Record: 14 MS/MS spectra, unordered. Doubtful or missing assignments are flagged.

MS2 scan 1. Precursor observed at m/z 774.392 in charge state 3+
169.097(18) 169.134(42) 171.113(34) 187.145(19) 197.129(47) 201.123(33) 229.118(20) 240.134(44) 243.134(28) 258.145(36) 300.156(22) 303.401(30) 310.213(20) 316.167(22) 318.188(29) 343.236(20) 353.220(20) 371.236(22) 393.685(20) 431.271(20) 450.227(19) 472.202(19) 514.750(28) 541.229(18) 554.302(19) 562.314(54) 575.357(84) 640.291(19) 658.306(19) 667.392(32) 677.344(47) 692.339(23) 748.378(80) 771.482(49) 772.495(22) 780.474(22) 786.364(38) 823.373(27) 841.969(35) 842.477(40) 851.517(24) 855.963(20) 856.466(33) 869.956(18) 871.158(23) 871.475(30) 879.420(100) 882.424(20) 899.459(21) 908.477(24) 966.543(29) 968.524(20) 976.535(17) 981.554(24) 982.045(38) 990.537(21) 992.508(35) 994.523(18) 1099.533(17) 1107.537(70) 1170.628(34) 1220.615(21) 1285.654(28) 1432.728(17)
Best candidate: AVGGTLQDFFN[Deamidated]GFDALLEHIR
Probability: 0.90
Bonds covered: 9 of 20
Ion assignments: 554.302: y4 | 667.392: y5 | 780.474: y6 | 851.517: y7 | 966.543: y8 | 1170.628: y10 | 1285.654: y11 | 1432.728: y12 | 171.113: b2

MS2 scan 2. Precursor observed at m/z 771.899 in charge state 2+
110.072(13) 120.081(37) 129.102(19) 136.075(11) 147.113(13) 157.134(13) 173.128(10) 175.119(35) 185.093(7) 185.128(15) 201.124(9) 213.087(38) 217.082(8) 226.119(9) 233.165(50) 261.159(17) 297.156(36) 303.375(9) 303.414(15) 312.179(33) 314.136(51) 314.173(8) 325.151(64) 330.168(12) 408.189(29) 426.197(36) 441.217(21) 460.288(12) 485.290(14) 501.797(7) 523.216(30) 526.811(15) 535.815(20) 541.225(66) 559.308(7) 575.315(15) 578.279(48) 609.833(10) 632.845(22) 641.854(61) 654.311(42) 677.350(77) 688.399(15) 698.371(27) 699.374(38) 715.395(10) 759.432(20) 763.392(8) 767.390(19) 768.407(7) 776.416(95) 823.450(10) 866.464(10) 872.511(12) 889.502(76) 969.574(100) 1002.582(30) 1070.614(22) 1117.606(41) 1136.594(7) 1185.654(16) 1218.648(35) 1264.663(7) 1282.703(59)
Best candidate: AN[Ammonia-loss]GVTDLLVVHEHR
Probability: 0.40
Ion assignments: 175.119: y1 | 312.179: y2 | 441.217: y3 | 578.279: y4 | 677.350: y5 | 776.416: y6 | 889.502: y7 | 1002.582: y8 | 501.797: y8^2 | 1117.606: y9 | 559.308: y9^2 | 1218.648: y10 | 609.833: y10^2 | 325.151: b4 | 426.197: b5 | 541.225: b6 | 654.311: b7 | 767.390: b8 | 866.464: b9 | 408.189: b5-H2O | 523.216: b6-H2O | 297.156: a4 | 763.392: parent-NH3^2 | 173.128: int(VT-CO) | 201.124: int(VT) | 217.082: int(TD) | 330.168: int(TDL) | 110.072: imm(H)

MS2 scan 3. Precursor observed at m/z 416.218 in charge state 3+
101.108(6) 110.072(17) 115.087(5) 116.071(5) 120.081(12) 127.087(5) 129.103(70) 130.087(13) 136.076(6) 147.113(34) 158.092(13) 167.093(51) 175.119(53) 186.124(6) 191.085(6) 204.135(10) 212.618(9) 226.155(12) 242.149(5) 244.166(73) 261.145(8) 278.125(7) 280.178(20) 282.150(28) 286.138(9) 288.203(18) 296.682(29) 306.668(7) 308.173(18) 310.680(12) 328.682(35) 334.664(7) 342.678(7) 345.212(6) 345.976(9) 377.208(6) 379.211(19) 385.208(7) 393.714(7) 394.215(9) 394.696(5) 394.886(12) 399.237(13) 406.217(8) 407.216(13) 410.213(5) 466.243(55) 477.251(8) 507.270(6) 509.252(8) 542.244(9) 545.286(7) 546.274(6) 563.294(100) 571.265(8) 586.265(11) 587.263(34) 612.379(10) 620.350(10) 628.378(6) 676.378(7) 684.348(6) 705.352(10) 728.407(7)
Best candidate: [Carbamidomethyl]-TKHM[Oxidation]LPSGFR
Probability: 0.70
Ion assignments: 175.119: y1 | 379.211: y3 | 466.243: y4 | 563.294: y5 | 282.150: y5^2 | 676.378: y6 | 212.618: b3^2 | 571.265: b4 | 286.138: b4^2 | 684.348: b5 | 342.678: b5^2 | 158.092: y1-NH3 | 545.286: y5-H2O | 406.217: b3-H2O | 507.270: b4-CH4SO | 620.350: b5-CH4SO | 394.886: parent-CH4SO^3 | 410.213: parent-H2O^3 | 101.108: imm(K) | 110.072: imm(H) | 120.081: imm(F)

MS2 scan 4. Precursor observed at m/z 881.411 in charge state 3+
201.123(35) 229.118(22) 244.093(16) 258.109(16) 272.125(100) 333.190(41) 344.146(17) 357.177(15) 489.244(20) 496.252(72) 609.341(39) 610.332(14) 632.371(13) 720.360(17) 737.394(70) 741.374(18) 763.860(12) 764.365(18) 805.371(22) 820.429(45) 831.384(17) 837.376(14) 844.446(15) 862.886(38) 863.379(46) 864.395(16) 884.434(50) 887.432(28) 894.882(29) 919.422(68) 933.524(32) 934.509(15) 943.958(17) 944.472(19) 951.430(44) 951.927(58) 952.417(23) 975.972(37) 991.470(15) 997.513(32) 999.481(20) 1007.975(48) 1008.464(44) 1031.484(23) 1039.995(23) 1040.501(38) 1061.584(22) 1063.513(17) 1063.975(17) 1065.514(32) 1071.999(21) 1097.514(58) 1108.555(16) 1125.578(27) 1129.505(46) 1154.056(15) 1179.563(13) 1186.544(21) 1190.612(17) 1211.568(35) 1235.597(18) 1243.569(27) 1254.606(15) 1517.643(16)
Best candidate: GVDLDQLLDMSYEQLM[Oxidation]QLYSAR plus a potassium ion in place of a proton (+37.956 Da), site not determined
Probability: 0.90
Ion assignments: 333.190: y3 | 496.252: y4 | 609.341: y5 | 737.394: y6 | 884.434: y7 | 997.513: y8 | 1125.578: y9 | 1254.606: y10 | 894.882: y14^2 | 951.430: y15^2 | 1007.975: y16^2 | 1071.999: y17^2 | 1129.505: y18^2 | 1243.569: y20^2 | 272.125: b3 | 741.374: b7 | 1517.643: b13 | 720.360: y6-NH3 | 933.524: y8-CH4SO | 1061.584: y9-CH4SO | 1108.555: y9-NH3 | 919.422: y15-CH4SO^2 | 1039.995: y17-CH4SO^2 | 344.146: int(DLD) | 357.177: int(LDQ) | 951.927: y15^2 iso1 | 1040.501: y17-CH4SO^2 iso1

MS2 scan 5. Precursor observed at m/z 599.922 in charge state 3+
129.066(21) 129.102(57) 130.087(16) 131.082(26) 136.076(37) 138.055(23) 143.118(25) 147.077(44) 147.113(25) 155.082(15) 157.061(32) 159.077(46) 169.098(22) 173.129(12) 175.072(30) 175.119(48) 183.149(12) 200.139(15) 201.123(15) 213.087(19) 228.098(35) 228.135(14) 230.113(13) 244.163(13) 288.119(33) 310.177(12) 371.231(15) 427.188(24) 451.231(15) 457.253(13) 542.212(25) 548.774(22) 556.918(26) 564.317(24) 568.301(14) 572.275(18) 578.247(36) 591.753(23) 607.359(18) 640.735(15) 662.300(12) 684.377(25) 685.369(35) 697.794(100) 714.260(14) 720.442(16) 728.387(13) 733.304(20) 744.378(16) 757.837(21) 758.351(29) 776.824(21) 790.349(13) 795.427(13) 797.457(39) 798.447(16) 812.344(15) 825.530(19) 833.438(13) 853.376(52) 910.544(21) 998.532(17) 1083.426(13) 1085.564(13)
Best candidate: SSASAPDVDDPEAFPALA, carrying a calcium ion in place of two protons (+37.947 Da) at an undetermined site
Probability: 0.40
Ion assignments: 371.231: y4 | 853.376: y8 | 1083.426: y10 | 175.072: b2 | 157.061: b2-H2O | 228.098: b3-H2O | 812.344: b9-H2O | 147.077: a2

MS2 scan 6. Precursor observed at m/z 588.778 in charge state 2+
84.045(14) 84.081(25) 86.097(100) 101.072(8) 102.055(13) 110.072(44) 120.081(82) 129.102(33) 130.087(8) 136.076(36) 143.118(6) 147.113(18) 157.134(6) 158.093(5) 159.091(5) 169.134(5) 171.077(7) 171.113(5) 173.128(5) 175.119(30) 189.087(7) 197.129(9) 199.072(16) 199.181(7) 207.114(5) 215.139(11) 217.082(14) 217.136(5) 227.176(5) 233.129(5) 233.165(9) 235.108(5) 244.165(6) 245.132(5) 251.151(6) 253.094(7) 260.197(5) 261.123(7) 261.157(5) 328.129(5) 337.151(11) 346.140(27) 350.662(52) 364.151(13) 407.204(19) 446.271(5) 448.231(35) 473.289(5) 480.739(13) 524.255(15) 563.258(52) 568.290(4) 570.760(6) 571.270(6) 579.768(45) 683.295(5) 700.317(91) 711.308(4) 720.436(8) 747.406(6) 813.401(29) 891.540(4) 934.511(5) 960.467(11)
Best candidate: ESFLHDSWR
Probability: 0.99
Bonds covered: 7 of 8
Ion assignments: 175.119: y1 | 448.231: y3 | 563.258: y4 | 700.317: y5 | 350.662: y5^2 | 813.401: y6 | 407.204: y6^2 | 960.467: y7 | 480.739: y7^2 | 524.255: y8^2 | 217.082: b2 | 364.151: b3 | 158.093: y1-NH3 | 683.295: y5-NH3 | 199.072: b2-H2O | 346.140: b3-H2O | 711.308: b6-H2O | 102.055: a1 | 189.087: a2 | 579.768: parent-H2O^2 | 207.114: int(SF-CO) | 235.108: int(SF) | 251.151: int(LH) | 253.094: int(HD) | 84.045: imm(E-H2O) | 86.097: imm(L/I) | 110.072: imm(H) | 120.081: imm(F) | 159.091: imm(W)

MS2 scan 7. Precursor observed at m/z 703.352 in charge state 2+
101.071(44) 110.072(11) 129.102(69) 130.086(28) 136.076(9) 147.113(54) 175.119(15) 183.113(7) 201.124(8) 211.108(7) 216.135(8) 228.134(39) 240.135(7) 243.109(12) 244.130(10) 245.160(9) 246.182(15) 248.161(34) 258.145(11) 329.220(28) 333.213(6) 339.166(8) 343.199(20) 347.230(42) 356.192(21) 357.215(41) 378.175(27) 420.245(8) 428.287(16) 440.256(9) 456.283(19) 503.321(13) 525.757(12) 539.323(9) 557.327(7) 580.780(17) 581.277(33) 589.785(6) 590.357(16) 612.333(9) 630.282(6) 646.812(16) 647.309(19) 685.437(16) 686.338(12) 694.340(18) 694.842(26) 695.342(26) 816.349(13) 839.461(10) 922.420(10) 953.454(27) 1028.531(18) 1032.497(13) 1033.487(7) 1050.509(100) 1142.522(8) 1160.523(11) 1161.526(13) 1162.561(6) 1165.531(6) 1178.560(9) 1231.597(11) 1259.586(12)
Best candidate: LNQPPEDGISSVK + a sodium ion in place of a proton (+21.982 Da) (site open)
Probability: 0.90
Ion assignments: 147.113: y1 | 246.182: y2 | 333.213: y3 | 420.245: y4 | 590.357: y6 | 953.454: y9 | 1050.509: y10 | 525.757: y10^2 | 1178.560: y11 | 589.785: y11^2 | 646.812: y12^2 | 228.134: b2 | 356.192: b3 | 816.349: b7 | 1160.523: b11 | 1259.586: b12 | 129.102: y1-H2O | 130.086: y1-NH3 | 1032.497: y10-H2O | 1033.487: y10-NH3 | 580.780: y11-H2O^2 | 581.277: y11-NH3^2 | 211.108: b2-NH3 | 339.166: b3-NH3 | 1231.597: a12 | 694.340: parent-H2O^2 | 694.842: parent-NH3^2 | 183.113: int(IS-H2O) | 201.124: int(IS) | 240.135: int(GIS-H2O) | 243.109: int(NQ) | 258.145: int(GIS) | 101.071: imm(Q) | 647.309: y12^2 iso1 | 695.342: parent-NH3^2 iso1 | 1161.526: b11 iso1

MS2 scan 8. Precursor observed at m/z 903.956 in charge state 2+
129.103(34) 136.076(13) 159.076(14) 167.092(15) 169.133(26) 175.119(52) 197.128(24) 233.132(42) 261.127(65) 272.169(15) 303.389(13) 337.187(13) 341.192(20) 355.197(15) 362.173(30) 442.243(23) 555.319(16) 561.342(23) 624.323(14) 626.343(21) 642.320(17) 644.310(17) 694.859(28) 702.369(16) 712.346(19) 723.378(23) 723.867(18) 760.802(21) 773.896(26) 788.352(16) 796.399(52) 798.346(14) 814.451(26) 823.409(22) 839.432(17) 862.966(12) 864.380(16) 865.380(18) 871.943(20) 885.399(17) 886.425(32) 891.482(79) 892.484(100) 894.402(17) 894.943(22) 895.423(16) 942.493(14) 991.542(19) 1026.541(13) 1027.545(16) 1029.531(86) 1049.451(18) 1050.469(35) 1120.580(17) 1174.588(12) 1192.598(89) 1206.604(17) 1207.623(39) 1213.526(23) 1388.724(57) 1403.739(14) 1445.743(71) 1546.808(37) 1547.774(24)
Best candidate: SAEDPVSEVPAVSQHPR with an M+2 precursor
Probability: 0.50
Ion assignments: 175.119: y1 | 272.169: y2 | 624.323: y5 | 723.378: y6 | 891.482: y8 | 1206.604: y11 | 159.076: b2 | 892.484: y8 iso1

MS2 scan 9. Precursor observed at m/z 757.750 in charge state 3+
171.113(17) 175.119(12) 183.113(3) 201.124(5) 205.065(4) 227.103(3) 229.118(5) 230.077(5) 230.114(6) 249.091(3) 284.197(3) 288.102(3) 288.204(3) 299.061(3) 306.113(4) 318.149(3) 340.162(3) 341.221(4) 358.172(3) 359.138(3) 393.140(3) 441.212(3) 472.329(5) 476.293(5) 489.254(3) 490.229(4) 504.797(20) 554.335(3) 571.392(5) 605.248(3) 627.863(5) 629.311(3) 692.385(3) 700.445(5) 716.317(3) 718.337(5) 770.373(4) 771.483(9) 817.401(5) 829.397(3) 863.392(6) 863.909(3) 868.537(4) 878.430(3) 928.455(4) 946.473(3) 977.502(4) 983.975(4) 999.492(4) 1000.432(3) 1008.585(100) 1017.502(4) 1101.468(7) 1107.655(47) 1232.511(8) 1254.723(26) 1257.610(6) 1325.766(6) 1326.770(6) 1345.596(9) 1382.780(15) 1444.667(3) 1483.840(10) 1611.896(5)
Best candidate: AVIGM[Oxidation]TAGATGAFVGT[Dehydrated]PAEVALIR
Probability: 0.90
Bonds covered: 18 of 23
Ion assignments: 175.119: y1 | 288.204: y2 | 472.329: y4 | 571.392: y5 | 700.445: y6 | 771.483: y7 | 868.537: y8 | 476.293: y9^2 | 1008.585: y10 | 504.797: y10^2 | 1107.655: y11 | 554.335: y11^2 | 1254.723: y12 | 627.863: y12^2 | 1325.766: y13 | 1382.780: y14 | 1483.840: y15 | 1611.896: y17 | 171.113: b2 | 284.197: b3 | 341.221: b4 | 946.473: b11 | 1017.502: b12 | 770.373: b9-H2O | 928.455: b11-H2O | 999.492: b12-H2O | 201.124: int(EV-CO) | 205.065: int(GM[Oxidation]) | 229.118: int(EV) | 230.114: int(TAG) | 249.091: int(M[Oxidation]T) | 288.102: int(GM[Oxidation]T-H2O) | 306.113: int(GM[Oxidation]T) | 318.149: int(IGM[Oxidation]) | 1326.770: y13 iso1

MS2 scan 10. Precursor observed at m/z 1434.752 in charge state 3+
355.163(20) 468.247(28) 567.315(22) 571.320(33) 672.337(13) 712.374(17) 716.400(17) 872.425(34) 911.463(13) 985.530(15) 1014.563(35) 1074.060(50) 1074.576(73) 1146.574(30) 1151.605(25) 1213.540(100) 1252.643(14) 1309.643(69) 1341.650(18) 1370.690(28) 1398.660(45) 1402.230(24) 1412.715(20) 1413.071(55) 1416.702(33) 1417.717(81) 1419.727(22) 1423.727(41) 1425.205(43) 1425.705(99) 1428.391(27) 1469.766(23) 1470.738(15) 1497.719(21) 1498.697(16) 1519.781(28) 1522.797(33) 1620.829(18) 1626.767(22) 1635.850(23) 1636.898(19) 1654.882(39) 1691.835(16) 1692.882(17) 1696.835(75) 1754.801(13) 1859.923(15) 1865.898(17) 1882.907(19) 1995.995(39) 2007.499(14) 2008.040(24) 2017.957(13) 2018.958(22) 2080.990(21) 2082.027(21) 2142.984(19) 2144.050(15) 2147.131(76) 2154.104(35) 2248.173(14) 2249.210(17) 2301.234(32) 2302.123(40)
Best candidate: RPVLETTYGEYPLTAM[Oxidation]TLTPGGNSVIVGNTHGQLAEIDLR with an M+2 precursor
Probability: 0.90
Bonds covered: 14 of 39
Ion assignments: 716.400: y6 | 1014.563: y9 | 1151.605: y10 | 1252.643: y11 | 1423.727: y13 | 712.374: y13^2 | 1522.797: y14 | 1635.850: y15 | 2147.131: y21 | 1074.060: y21^2 | 2248.173: y22 | 1146.574: b10 | 1309.643: b11 | 1519.781: b13 | 1620.829: b14 | 1691.835: b15 | 2154.104: b19 | 567.315: y10-H2O^2 | 1428.391: parent-NH3^3

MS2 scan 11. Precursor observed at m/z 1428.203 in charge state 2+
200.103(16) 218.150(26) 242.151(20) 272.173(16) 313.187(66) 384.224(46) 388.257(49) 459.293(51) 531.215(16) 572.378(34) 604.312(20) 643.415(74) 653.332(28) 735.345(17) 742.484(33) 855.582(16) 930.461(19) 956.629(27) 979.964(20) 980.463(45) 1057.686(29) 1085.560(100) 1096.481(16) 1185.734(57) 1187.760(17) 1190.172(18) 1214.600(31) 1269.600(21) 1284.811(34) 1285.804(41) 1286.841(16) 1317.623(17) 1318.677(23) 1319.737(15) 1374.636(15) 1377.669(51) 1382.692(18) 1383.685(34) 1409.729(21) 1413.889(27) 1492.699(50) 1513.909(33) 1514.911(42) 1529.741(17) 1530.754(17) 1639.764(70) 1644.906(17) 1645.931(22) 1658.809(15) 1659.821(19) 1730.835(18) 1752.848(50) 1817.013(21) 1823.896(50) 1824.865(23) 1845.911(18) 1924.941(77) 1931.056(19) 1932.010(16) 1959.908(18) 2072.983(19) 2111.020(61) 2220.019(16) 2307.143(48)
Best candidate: AAGYANPVWTALFDYEPSGQDELALR with an M+1 precursor
Probability: 0.90
Bonds covered: 11 of 25
Ion assignments: 1085.560: y10 | 1214.600: y11 | 1377.669: y12 | 1492.699: y13 | 1639.764: y14 | 1752.848: y15 | 1823.896: y16 | 1924.941: y17 | 2111.020: y18 | 2307.143: y20 | 200.103: b3 | 930.461: b9 | 531.215: b6-NH3

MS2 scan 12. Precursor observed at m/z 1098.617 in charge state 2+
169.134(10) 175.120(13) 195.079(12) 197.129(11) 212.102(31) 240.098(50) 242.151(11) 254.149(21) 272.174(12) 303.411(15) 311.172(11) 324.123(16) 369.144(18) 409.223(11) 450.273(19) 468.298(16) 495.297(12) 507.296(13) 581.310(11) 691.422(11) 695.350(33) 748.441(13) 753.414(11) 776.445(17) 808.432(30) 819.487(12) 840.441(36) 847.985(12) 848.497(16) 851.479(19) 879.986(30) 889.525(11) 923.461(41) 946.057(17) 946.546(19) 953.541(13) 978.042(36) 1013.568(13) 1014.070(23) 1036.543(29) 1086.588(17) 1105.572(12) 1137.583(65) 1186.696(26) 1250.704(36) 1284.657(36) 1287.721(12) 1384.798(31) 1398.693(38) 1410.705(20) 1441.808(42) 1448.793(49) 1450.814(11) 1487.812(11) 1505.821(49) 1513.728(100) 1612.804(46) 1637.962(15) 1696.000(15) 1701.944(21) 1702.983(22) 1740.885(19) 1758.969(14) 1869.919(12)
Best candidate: VAAPVGPVGPTPTVLPM[Oxidation]GAPVPR
Probability: 0.98
Bonds covered: 12 of 22
Ion assignments: 175.120: y1 | 272.174: y2 | 468.298: y4 | 840.441: y8 | 953.541: y9 | 1250.704: y12 | 1448.793: y14 | 1505.821: y15 | 753.414: y15^2 | 1701.944: y17 | 851.479: y17^2 | 1758.969: y18 | 879.986: y18^2 | 978.042: y20^2 | 1013.568: y21^2 | 242.151: b3 | 495.297: b6 | 691.422: b8 | 748.441: b9 | 946.546: b11 | 776.445: y8-CH4SO | 889.525: y9-CH4SO | 1186.696: y12-CH4SO | 1384.798: y14-CH4SO | 1487.812: y15-H2O | 847.985: y18-CH4SO^2 | 254.149: int(PVG) | 311.172: int(GPVG) | 450.273: int(PVGPV) | 507.296: int(PVGPVG) | 1014.070: y21^2 iso1

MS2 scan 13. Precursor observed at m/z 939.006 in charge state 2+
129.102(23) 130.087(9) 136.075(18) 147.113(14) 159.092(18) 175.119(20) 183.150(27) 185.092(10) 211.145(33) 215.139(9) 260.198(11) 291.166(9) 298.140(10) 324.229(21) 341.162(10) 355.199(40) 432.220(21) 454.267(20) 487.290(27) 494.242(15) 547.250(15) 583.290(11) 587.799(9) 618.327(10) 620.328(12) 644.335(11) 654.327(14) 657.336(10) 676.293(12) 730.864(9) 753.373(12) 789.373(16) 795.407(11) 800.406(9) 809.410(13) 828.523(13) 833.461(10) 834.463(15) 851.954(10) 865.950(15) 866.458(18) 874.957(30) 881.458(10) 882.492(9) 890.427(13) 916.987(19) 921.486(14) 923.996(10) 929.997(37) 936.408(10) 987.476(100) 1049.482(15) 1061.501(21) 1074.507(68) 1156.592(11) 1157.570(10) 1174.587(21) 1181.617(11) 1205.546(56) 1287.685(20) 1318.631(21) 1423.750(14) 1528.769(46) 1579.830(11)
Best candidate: AALGVLES[Phospho]DLPSAVTLLK
Probability: 0.30
Runners-up: PLLYS[Phospho]LIMSRTVYLK - 0.20
Another sequence also explains some of the peaks.
Ion assignments under the best match: 147.113: y1 | 260.198: y2 | 828.523: y8 | 936.408: b9 | 1049.482: b10 | 129.102: y1-H2O | 130.087: y1-NH3 | 929.997: parent-H2O^2

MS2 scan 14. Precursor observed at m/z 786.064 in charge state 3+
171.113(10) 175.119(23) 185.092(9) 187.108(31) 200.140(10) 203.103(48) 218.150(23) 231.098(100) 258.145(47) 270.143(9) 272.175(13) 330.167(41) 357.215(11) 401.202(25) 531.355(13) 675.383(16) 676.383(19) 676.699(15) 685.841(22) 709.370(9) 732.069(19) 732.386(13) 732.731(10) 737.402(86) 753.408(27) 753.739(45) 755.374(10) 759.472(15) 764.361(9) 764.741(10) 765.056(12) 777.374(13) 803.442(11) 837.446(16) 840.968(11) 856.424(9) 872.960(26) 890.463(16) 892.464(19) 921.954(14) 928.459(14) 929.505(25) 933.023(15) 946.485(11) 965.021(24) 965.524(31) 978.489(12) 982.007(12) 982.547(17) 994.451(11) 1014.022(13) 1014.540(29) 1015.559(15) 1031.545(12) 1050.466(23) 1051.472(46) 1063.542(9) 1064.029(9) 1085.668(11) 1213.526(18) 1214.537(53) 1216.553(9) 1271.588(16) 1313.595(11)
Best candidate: TEVALAKDM[Oxidation]ES[Phospho]PTKLDVTLAK
Probability: 0.90
Bonds covered: 9 of 20
Ion assignments: 218.150: y2 | 531.355: y5 | 759.472: y7 | 1085.668: y10 | 921.954: y16^2 | 978.489: y17^2 | 1014.022: y18^2 | 1063.542: y19^2 | 709.370: y19^3 | 231.098: b2 | 330.167: b3 | 401.202: b4 | 357.215: b7^2 | 200.140: y2-H2O | 837.446: y15-H3PO4^2 | 872.960: y16-H3PO4^2 | 929.505: y17-H3PO4^2 | 965.021: y18-H3PO4^2 | 982.007: y18-CH4SO^2 | 1014.540: y19-H3PO4^2 | 1031.545: y19-CH4SO^2 | 203.103: a2 | 753.408: parent-H3PO4^3 | 753.739: parent-H3PO4^3 iso1 | 965.524: y18-H3PO4^2 iso1

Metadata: Material from Homo sapiens was analysed. Experimental condition: material: anti-Flag immunoprecipitate from whole-cell lysate; extract: Flag affinity pull-down, SDS-PAGE gel bands. Proteolytic enzyme: trypsin. Setup: Q Exactive HF, HCD.